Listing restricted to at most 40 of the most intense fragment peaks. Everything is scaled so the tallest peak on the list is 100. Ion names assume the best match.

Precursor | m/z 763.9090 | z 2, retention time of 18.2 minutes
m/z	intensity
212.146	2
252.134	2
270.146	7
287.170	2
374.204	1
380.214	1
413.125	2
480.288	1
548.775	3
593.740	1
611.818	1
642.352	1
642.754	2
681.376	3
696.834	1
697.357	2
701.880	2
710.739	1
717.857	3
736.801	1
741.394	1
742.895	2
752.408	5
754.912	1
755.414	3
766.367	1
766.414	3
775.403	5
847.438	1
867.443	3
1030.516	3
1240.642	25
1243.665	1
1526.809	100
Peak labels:
  1526.809 p
  1240.642 y12
  270.146 b2-NH3
  752.408 y8
  775.403 b6
  867.443 y9
  1030.516 y10
  681.376 y7
  287.170 b2
  642.352 b5-H2O
  754.912 p-H2O²⁺
  374.204 internal PLY
  611.818 y12-H2O²⁺
  480.288 b4-NH3
Call: K[Carbamidomethyl]TPLYDAHVAAGAR
Assignment confidence: unlikely, 35%
Could also be: [Carbamidomethyl]-KTPLYDAHVAAGAR (unlikely, 5%); something unlisted (possible, 60%)
Precursor neutral mass: 1525.803 Da

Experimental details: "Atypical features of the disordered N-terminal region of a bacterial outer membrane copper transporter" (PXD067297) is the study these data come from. Derived from Caulobacter vibrioides NA1000. Sample conditions: strain: NA1000; medium: PYE. The digestion used trypsin. For these measurements the instrument was timsTOF Pro.